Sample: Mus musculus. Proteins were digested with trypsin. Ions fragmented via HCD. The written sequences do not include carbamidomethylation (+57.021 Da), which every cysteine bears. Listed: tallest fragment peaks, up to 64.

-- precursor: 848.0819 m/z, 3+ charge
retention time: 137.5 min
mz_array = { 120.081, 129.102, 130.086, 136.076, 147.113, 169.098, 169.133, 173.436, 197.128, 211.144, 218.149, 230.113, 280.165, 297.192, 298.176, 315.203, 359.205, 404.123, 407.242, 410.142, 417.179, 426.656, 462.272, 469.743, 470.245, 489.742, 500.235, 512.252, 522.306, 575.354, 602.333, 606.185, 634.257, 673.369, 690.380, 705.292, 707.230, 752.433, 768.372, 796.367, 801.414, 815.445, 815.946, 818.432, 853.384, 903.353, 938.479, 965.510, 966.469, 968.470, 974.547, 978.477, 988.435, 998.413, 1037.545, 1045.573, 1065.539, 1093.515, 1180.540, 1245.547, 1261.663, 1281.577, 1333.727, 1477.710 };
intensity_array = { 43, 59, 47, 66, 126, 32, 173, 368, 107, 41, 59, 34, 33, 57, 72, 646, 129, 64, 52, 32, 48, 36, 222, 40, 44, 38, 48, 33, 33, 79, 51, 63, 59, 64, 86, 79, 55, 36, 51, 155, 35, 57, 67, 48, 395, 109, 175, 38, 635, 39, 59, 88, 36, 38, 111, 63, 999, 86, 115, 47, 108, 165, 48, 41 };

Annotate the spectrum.
* 147.11 = y(1) +K
* 218.15 = y(2) +A
* 315.20 = y(3) +P
* 462.27 = y(4) +F
* 575.35 = y(5) +L
* 690.38 = y(6) +D
* 818.43 = y(7) +Q
* 978.48 = y(8) +C
* 489.74 = y(8)^2
* 1093.52 = y(9) +D
* 1180.54 = y(10) +S
* 1281.58 = y(11) +T
* 1477.71 = y(13) +PV
* 417.18 = b(4)
* 796.37 = b(7) +LEH
* 853.38 = b(8) +G
* 966.47 = b(9) +I
* 1065.54 = b(10) +V
* 1261.66 = b(12) +PV
* 129.10 = y(1)-H2O
* 130.09 = y(1)-NH3
* 297.19 = y(3)-H2O
* 298.18 = y(3)-NH3
* 673.37 = y(6)-NH3
* 801.41 = y(7)-NH3
* 512.25 = b(5)-H2O
* 768.37 = a(7)
* 938.48 = a(9)
* 1037.55 = a(10)
* 169.10 = internal PA
* 169.13 = internal VP-CO
* 197.13 = internal VP
* 404.12 = internal DCQ
* 407.24 = internal HGIV
* 500.24 = internal PVTSD
* 120.08 = immonium F

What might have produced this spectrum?
[-17.0265]-QFASLEHGIVPVTSDCQDLFPAK, probability 99%

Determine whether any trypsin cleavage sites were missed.
Missed cleavages: none.

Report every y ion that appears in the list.
y1, y2, y3, y4, y5, y6, y7, y8, y9, y10, y11 and y13.

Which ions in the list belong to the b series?
b4, b7, b8, b9, b10 and b12.

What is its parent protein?
THO complex subunit 5 homolog (Thoc5, Q8BKT7), residues 492 to 514.